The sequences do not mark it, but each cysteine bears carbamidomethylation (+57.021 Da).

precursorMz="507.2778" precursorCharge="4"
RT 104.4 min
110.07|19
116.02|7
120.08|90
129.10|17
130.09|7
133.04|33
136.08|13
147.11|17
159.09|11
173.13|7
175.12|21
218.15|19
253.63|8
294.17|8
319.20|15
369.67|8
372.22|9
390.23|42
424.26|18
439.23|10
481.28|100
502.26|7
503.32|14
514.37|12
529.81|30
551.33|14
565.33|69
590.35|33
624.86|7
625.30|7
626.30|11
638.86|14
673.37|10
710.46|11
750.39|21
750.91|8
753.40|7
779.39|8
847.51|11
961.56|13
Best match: VRVELLHNPAFCSLATAK
Confidence: 0.99
Modified residues: only the fixed ones
Mass error: -0.4 ppm
Share of listed intensity explained: 75%
Bonds covered: 12 of 17
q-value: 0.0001
Residues whose order the peaks leave open: V1-L6
Marked peaks:
110.07|19 (Imm-H)
116.02|7 (?)
120.08|90 (b2-NH3²⁺)
129.10|17 (y1-H2O)
130.09|7 (y1-NH3)
133.04|33 (Imm-C(cam))
136.08|13 (?)
147.11|17 (y1)
159.09|11 (?)
173.13|7 (?)
175.12|21 (?)
218.15|19 (y2)
253.63|8 (?)
294.17|8 (?)
319.20|15 (y3)
369.67|8 (?)
372.22|9 (y4-H2O)
390.23|42 (y4)
424.26|18 (b7²⁺)
439.23|10 (?)
481.28|100 (b8²⁺)
502.26|7 (?)
503.32|14 (y5)
514.37|12 (?)
529.81|30 (b9²⁺)
551.33|14 (?)
565.33|69 (b10²⁺)
590.35|33 (y6)
624.86|7 (?)
625.30|7 (?)
626.30|11 (?)
638.86|14 (b11²⁺)
673.37|10 (?)
710.46|11 (b6)
750.39|21 (?)
750.91|8 (?)
753.40|7 (b13-H2O²⁺)
779.39|8 (?)
847.51|11 (b7)
961.56|13 (b8)

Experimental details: The sample was sourced from Macaca mulatta. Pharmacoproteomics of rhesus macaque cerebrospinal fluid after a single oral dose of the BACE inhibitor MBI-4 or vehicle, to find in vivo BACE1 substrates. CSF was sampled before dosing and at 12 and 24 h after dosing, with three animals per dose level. Sample details: material: cerebrospinal fluid. Peptides were generated by digestion with trypsin. Fragmentation: HCD; instrument: Q Exactive.